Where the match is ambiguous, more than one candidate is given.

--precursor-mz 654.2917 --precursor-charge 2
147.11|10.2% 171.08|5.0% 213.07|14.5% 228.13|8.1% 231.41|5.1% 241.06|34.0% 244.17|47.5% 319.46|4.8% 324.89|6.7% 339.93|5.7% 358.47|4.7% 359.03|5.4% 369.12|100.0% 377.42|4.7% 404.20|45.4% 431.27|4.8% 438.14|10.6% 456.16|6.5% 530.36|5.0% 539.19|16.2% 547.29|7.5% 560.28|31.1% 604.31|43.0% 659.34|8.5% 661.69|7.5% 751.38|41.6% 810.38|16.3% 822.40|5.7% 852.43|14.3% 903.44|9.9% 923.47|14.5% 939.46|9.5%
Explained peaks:
y1 +K: 147.11
y2 +P: 244.17
y3 +C(cam): 404.20
y5 +SI: 604.31
y6 +F: 751.38
y7 +T: 852.43
y8 +S: 939.46
b2 +C(pyrocam)P: 241.06
b3 +Q: 369.12
b4 +S: 456.16
b4-H2O: 438.14
b5-H2O: 539.19
a2: 213.07
Possible sequences:
#1 C(pyrocam)PQSTFSIC(cam)PK | 0.75

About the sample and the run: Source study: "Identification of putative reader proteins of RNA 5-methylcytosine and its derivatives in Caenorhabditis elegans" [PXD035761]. The sample comes from Caenorhabditis elegans. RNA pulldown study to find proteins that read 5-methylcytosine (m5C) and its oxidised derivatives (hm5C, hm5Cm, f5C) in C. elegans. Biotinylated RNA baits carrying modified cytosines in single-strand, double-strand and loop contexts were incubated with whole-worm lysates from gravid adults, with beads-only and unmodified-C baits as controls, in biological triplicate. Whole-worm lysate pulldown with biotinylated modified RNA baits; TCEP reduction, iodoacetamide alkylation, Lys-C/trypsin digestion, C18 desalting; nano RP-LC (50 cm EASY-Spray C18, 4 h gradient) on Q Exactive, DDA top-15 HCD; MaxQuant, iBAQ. Sample conditions: material: whole worm lysate, RNA bait pulldown; time: gravid adult; medium: NGM plates with E. coli HB101. The enzyme used for digestion was trypsin. Spectra from Q Exactive. Fragment m/z values are singly charged equivalents where a charge could be assigned, and as recorded otherwise.